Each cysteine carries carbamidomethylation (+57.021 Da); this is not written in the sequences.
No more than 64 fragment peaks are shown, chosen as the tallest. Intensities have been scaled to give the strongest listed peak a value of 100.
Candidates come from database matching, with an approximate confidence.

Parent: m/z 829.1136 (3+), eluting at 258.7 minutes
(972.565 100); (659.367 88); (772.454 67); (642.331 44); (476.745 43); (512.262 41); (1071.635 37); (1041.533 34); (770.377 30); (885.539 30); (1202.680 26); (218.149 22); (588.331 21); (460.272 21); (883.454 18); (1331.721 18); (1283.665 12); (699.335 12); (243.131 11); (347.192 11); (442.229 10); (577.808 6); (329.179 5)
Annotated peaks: 218.149 (y2) | 243.131 (LE internal) | 329.179 (y3-H2O) | 347.192 (y3) | 442.229 (b10²⁺) | 460.272 (y4) | 476.745 (b11-H2O²⁺) | 512.262 (b12-H2O²⁺) | 577.808 (b13²⁺) | 588.331 (y5) | 642.331 (b14²⁺) | 659.367 (y6) | 699.335 (b8) | 770.377 (b9) | 772.454 (y7) | 883.454 (b10) | 885.539 (y8) | 972.565 (y9) | 1041.533 (b12) | 1071.635 (y10) | 1202.680 (y11) | 1283.665 (b14) | 1331.721 (y12)
Match: AGNKGAEAALSALEMVSLLAQLEAK
Probability correct: 99%
Molecular formula: C107H185N29O36S; Calculated mass: 2484.3258 Da; Precursor error: -2.7 ppm; Intensity explained: 100%; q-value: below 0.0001; Organism: Pseudomonas putida; Neutral mass: 2484.319 Da; Residues whose order the peaks leave open: A1-A8, S11-A12, A24-K25

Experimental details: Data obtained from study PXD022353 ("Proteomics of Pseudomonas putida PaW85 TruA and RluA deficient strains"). Biological source: Pseudomonas putida KT2440. Recorded for this sample: strain: PaW85 (KT2440 isogenic); material: whole cells; genotype: rluA deletion; medium: M9 glucose + casamino acids; time: mid-log phase. Proteins were proteolysed with trypsin. Which instrument? LTQ Orbitrap XL.